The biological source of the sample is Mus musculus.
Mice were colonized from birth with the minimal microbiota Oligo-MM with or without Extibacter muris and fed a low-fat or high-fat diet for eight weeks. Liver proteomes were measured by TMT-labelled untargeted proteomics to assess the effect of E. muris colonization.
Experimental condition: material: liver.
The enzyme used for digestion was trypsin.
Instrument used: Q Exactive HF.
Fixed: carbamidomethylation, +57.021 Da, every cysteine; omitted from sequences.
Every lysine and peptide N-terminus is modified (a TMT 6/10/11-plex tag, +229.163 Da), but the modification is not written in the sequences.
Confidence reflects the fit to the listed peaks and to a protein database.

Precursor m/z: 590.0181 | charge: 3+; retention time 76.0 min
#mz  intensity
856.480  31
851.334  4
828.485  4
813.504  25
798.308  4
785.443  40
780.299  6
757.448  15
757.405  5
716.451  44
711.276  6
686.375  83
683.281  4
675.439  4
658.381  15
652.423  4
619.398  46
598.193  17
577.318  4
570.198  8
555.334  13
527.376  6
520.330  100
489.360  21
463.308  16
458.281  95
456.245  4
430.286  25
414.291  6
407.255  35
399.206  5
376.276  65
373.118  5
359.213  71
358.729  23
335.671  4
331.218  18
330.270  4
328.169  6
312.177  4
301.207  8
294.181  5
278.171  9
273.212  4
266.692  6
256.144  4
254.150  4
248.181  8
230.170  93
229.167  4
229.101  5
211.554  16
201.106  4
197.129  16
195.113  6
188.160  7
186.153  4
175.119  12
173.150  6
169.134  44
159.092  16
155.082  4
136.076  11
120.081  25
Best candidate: EVPMVAVPPVGSK [99%]
Chemical formula: C75[13C]8H140N16[15N]2O21S
Monoisotopic mass: 1767.0370 Da
Cleavages seen: 12 of 12
From protein: Ribosome-binding protein 1 (Rrbp1, Q99PL5)
Protein's organism: Mus musculus
Order not shown by the fragments: none
Ion assignments:
m/z 520.330: y3
m/z 458.281: b2
m/z 230.170: cleaved tag
m/z 686.375: b4
m/z 359.213: b1
m/z 376.276: y1
m/z 619.398: y4
m/z 716.451: y5
m/z 169.134: internal-VP-CO
m/z 785.443: b5
m/z 407.255: y6^2+
m/z 856.480: b6
m/z 813.504: y6
m/z 430.286: a2
m/z 358.729: y5^2+
m/z 331.218: a1
m/z 463.308: y2
m/z 197.129: internal-VP
m/z 757.448: a5
m/z 658.381: a4
m/z 555.334: b3
m/z 195.113: internal-PP
m/z 328.169: internal-VPM
m/z 229.101: internal-PM
m/z 399.206: internal-PMVA
m/z 294.181: internal-VPP
m/z 201.106: internal-PM-CO
m/z 828.485: a6
m/z 254.150: internal-PVG